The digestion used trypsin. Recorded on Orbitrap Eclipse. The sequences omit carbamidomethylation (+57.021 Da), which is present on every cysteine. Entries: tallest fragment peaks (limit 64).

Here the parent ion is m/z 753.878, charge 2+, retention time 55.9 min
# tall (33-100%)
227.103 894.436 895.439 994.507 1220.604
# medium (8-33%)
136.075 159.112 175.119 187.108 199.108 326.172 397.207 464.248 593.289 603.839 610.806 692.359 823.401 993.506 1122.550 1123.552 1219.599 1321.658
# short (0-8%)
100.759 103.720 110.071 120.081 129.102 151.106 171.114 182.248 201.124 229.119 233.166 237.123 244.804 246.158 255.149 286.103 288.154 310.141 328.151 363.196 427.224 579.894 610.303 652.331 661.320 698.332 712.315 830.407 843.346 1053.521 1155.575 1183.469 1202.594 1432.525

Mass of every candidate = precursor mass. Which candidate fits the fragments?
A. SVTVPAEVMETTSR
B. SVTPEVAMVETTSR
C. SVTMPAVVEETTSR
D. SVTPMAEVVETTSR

Option B.

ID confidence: 99%
Explained peaks: 175.12 = y1 | 363.20 = y3 | 464.25 = y4 | 593.29 = y5 | 692.36 = y6 | 823.40 = y7 | 894.44 = y8 | 993.51 = y9 | 1122.55 = y10 | 1219.60 = y11 | 610.30 = y11^2 | 187.11 = b2 | 288.15 = b3 | 159.11 = a2 | 310.14 = TPE-18 internal | 326.17 = PEV internal | 328.15 = TPE internal | 397.21 = PEVA internal